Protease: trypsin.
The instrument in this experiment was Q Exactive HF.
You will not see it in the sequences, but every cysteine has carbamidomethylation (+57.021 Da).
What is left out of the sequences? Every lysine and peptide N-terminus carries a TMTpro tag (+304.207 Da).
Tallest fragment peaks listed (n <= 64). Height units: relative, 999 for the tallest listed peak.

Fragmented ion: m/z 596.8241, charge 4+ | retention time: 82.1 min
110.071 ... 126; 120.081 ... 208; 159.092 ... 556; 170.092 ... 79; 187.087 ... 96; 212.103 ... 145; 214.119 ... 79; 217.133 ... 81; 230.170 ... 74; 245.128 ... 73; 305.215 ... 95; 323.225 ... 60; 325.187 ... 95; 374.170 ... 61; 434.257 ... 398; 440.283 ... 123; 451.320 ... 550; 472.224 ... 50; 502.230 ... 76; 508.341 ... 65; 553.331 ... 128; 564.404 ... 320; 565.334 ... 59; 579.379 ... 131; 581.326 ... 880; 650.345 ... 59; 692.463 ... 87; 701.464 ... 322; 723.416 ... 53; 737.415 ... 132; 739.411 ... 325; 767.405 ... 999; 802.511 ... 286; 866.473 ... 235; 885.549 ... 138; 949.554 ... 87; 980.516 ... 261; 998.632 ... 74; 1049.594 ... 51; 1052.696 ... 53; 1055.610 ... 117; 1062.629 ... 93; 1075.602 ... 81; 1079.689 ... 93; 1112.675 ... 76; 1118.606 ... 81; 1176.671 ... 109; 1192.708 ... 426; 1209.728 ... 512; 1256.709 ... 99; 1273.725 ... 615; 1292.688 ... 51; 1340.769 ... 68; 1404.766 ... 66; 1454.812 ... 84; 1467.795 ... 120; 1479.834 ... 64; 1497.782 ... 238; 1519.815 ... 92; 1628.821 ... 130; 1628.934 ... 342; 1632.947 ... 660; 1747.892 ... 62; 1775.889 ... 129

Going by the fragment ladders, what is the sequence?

Charge 4+ and m/z 596.8241 put the neutral mass of the precursor at 2383.267 Da.

The y ladder begins at 19.018 (water plus a proton) and is read from the C-terminus:
y1 451.320: +432.302 = K(+304.21)
y2 564.404: +113.084 = L/I
y3 701.464: +137.060 = H
y4 802.511: +101.047 = T
y5 949.554: +147.043 = M(+15.99)
y6 1062.629: +113.075 = L/I
y7 1176.671: +114.042 = N
y8 1273.725: +97.054 = P
y9 1404.766: +131.041 = M
Subtracting the last y ion from MH+: 979.51 = a gap (residues unknown)

The b-ion series, read from the N-terminus, with a start of 1.007 (one proton):
b1 434.257: +433.250 = E with the terminal +304.21
b2 581.326: +147.069 = F
b3 767.405: +186.079 = W
b4 866.473: +99.068 = V
b5 980.516: +114.043 = N

It matches EFWVNMPNLM[+15.9949]THLK, which is 2383.268 Da by calculation. The masses do not tell L from I, so that choice is not read from the ladders.

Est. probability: 0.99
Fragment matches: 451.320 -> y1, 564.404 -> y2, 701.464 -> y3, 802.511 -> y4, 949.554 -> y5, 1062.629 -> y6, 1176.671 -> y7, 1273.725 -> y8, 1404.766 -> y9, 434.257 -> b1, 581.326 -> b2, 767.405 -> b3, 866.473 -> b4, 980.516 -> b5, 885.549 -> y5-CH4SO, 998.632 -> y6-CH4SO, 1112.675 -> y7-CH4SO, 1209.728 -> y8-CH4SO, 1256.709 -> y8-NH3, 1340.769 -> y9-CH4SO, 1454.812 -> y10-CH4SO, 553.331 -> a2, 739.411 -> a3, 212.103 -> int(PN), 214.119 -> int(VN), 325.187 -> int(PNL), 472.224 -> int(PNLM[+15.9949]), 110.071 -> immonium H, 120.081 -> immonium F, 159.092 -> immonium W, 305.215 -> cleaved tag